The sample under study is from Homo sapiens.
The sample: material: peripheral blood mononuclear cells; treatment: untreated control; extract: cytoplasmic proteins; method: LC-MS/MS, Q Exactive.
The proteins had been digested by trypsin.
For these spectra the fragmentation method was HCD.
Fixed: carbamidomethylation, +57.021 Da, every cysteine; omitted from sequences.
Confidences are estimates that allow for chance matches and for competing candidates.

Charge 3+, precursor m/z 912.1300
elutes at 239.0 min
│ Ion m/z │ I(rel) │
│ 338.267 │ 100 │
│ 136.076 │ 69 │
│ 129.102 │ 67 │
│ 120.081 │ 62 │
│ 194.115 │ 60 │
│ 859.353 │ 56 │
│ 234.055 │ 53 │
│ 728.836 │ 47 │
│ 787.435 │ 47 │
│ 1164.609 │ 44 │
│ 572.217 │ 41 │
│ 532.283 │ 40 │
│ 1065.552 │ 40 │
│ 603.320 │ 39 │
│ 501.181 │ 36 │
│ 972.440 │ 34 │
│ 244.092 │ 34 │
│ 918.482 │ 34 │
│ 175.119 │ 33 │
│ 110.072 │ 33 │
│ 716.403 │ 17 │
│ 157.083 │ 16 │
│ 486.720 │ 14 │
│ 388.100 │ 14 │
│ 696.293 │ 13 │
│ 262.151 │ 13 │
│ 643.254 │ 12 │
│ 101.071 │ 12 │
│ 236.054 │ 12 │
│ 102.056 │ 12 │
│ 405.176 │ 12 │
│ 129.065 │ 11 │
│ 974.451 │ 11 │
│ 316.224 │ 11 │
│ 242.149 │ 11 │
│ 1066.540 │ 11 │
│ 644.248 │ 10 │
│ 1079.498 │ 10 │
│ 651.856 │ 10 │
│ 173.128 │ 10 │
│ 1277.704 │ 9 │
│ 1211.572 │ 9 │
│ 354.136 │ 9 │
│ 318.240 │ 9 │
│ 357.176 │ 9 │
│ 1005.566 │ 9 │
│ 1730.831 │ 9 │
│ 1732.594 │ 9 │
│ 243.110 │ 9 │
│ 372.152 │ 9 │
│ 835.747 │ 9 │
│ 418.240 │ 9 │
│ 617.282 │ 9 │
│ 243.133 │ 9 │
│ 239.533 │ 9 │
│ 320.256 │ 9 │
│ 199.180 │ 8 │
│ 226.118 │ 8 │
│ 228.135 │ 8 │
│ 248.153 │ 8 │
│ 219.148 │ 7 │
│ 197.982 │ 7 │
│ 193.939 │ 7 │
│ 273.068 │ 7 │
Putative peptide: HGGTVDEYLQDQLIVFMALANGVSR picked at isotope +1 (high)
PTMs: none
Formula: C120H189N33O38S
Calculated monoisotopic mass: 2732.3592 Da
Matched intensity: 53%
Bond coverage: 14 of 24
Marked peaks: imm(Y) at 136.076; imm(F) at 120.081; b8 at 859.353; b13++ at 728.836; y8 at 787.435; y11 at 1164.609; y5 at 532.283; y10 at 1065.552; y6 at 603.320; b9 at 972.440; int QD at 244.092; y9 at 918.482; y1 at 175.119; imm(H) at 110.072; y7 at 716.403; b9++ at 486.720; b7 at 696.293; y2 at 262.151; imm(Q) at 101.071; imm(E) at 102.056; int LQ at 242.149; y12 at 1277.704; int LQD at 357.176; int ANG at 243.110; int QDQ at 372.152; y4 at 418.240